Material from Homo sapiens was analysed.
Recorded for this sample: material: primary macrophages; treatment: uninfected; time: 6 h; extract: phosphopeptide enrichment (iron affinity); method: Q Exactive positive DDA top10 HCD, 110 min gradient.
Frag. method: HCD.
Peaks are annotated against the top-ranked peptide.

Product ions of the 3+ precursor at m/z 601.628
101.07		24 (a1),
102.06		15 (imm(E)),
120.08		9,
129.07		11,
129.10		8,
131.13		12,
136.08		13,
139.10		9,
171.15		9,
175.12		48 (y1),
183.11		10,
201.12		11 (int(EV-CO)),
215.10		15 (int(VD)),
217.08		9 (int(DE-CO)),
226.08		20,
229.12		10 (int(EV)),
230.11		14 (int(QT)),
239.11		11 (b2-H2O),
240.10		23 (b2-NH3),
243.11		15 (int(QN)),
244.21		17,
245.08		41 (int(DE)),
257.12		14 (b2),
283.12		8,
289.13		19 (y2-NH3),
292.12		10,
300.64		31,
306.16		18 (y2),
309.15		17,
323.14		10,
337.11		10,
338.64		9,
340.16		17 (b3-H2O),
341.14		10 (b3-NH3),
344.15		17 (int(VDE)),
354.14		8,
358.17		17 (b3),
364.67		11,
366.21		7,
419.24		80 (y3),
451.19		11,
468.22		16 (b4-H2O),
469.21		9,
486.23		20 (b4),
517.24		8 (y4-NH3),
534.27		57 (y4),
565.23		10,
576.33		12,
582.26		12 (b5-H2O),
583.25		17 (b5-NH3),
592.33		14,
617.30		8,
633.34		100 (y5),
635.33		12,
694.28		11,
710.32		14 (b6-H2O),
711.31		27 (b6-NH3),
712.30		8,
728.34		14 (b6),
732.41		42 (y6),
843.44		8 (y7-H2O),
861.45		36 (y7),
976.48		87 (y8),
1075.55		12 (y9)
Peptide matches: {"QQTQNQVDEVVDIMR": "near certain, 99%"}
Calculated mass: 1801.8629 Da; Bonds covered: 12 of 14; Species: Homo sapiens; Precursor neutral mass: 1801.862 Da; Order not shown by the fragments: N5-Q6